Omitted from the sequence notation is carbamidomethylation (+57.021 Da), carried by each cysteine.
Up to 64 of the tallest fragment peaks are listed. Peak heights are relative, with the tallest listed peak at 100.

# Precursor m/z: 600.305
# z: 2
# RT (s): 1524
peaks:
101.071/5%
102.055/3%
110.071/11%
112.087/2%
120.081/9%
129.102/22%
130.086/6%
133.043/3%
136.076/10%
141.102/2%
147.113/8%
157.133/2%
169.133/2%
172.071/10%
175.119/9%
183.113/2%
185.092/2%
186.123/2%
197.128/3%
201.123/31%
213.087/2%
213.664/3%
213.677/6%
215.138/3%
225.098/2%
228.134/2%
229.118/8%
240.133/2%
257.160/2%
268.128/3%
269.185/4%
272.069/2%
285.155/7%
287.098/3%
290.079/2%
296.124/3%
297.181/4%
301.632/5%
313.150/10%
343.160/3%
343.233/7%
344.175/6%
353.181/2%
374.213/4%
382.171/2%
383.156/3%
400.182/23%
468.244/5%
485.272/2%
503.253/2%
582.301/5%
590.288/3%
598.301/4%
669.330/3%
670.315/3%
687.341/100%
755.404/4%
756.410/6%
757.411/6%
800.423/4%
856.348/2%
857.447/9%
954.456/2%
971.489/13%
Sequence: DINGLPSEAQR
Confidence in the match: 99%
Could also be: none
Calculated monoisotopic mass: 1198.5942 Da | Share of listed intensity explained: 59% | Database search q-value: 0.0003 | From protein: Rbp4-prov protein (rbp4.S, Q7ZXN8) | Protein positions: 160-170 | Species: Xenopus laevis | Neutral mass: 1198.595 Da | Order not fixed by the main ion series: D1-I2, A9-Q10
Ion assignments: [(687.341, "y6"), (201.123, "a2"), (400.182, "b4"), (971.489, "y9"), (172.071, "internal-NG"), (175.119, "y1"), (857.447, "y8"), (229.118, "b2"), (285.155, "internal-ING"), (344.175, "y6²⁺"), (101.071, "Q immonium"), (800.423, "y7"), (374.213, "y3"), (670.315, "y6-NH3"), (669.330, "y6-H2O"), (343.160, "b3"), (383.156, "b4-NH3"), (102.055, "E immonium"), (590.288, "y5"), (382.171, "b4-H2O"), (228.134, "internal-IN"), (112.087, "R-NH3 immonium"), (503.253, "y4"), (185.092, "internal-PS"), (954.456, "y9-NH3")]

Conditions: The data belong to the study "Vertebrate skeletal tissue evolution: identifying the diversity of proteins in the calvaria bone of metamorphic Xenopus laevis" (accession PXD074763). Source species: Xenopus laevis. Stage NF60 calvaria cleaned with collagenase/trypsin and dried, chondroitinase-treated, then extracted sequentially with 4 M guanidine (E1) and 0.5 M EDTA (E2). SP3 cleanup and trypsin digestion, reversed-phase nanoLC on UltiMate 3000 with Q Exactive HF-X, HCD. Recorded for this sample: material: calvaria bone (frontoparietal); time: stage NF60 (metamorphic tadpole). Enzymatic digestion was performed using trypsin. Mass spectrometer Q Exactive HF-X, fragmentation HCD.